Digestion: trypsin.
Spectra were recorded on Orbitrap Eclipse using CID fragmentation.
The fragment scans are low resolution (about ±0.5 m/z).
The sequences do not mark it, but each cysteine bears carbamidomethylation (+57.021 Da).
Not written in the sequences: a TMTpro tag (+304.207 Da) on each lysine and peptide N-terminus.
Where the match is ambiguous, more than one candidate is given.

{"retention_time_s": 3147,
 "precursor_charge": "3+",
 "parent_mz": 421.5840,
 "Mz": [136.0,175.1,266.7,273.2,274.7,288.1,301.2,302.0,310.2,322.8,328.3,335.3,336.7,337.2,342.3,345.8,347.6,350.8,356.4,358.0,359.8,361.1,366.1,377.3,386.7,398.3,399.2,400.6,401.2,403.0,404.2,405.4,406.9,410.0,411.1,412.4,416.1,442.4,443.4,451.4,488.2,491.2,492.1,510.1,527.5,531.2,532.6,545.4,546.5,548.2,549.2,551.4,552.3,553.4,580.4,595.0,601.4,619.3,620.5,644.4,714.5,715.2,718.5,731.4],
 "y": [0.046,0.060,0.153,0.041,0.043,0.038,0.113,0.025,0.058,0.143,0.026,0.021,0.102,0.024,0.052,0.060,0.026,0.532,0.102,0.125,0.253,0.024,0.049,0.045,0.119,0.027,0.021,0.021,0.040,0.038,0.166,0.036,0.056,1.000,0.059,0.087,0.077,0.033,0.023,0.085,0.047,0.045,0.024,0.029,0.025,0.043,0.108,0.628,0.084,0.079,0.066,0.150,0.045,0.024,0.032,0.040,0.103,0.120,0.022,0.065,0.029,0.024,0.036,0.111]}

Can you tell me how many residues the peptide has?
It contains 8 residues.

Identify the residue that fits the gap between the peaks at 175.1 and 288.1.
That is a gap of 113.0, so it matches leucine or isoleucine (L/I) (residue mass 113.1).

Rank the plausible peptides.
#1 VQSVEQIR - 0.99

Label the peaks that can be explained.
175.1 = y1+; 273.2 = y4++; 288.1 = y2+; 322.8 = y5++; 350.8 = b4-H2O++; 359.8 = b4++; 404.2 = b1+; 405.4 = b1+ 13C; 532.6 = b2+; 545.4 = y4+; 546.5 = y4+ 13C; 601.4 = b3-H2O+; 619.3 = b3+; 620.5 = b3+ 13C; 644.4 = y5+; 718.5 = b4+; 731.4 = y6+

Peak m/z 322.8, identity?
Identity of m/z 322.8: y5++ - the last 5 residues (VEQIR), charge 2+.

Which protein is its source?
C-terminal-binding protein 1 (Ctbp1, O88712), residues 156 to 163; the same sequence is also encoded elsewhere (other genes: 1).

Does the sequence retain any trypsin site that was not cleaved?
There are none.